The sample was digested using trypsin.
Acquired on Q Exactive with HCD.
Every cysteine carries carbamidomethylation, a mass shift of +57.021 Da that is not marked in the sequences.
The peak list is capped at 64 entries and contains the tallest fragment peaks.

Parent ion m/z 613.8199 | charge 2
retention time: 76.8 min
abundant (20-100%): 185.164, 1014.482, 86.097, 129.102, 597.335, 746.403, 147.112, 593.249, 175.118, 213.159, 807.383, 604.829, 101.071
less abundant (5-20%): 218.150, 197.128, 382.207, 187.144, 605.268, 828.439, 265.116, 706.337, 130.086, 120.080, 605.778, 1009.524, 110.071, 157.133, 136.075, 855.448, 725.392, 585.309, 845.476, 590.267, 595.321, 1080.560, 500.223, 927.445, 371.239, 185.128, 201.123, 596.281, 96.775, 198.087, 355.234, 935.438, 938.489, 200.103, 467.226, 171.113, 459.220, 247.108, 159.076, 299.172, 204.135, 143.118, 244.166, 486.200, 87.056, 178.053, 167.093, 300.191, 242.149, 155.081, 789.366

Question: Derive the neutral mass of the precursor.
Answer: 1225.625 Da [(m/z − 1.00728) × 2].

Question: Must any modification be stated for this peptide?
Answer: Nope.

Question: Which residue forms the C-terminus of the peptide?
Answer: R, arginine.

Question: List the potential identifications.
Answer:
1. VISSDQPEPVR (99%)

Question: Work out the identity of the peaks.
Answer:
m/z 86.097: L/I immonium
m/z 101.071: Q immonium
m/z 175.118: y1+
m/z 185.164: a2+
m/z 213.159: b2+
m/z 299.172: y5++
m/z 300.191: b3+
m/z 371.239: y3+
m/z 597.335: y5+
m/z 725.392: y6+
m/z 927.445: y8+
m/z 935.438: b9-H2O+
m/z 1014.482: y9+

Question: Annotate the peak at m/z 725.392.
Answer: The peak at m/z 725.392 comes from y6+, that is, the last 6 residues (QPEPVR), charge 1+.

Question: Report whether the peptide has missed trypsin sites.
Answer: No site was missed.

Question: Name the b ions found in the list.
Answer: b2 and b3.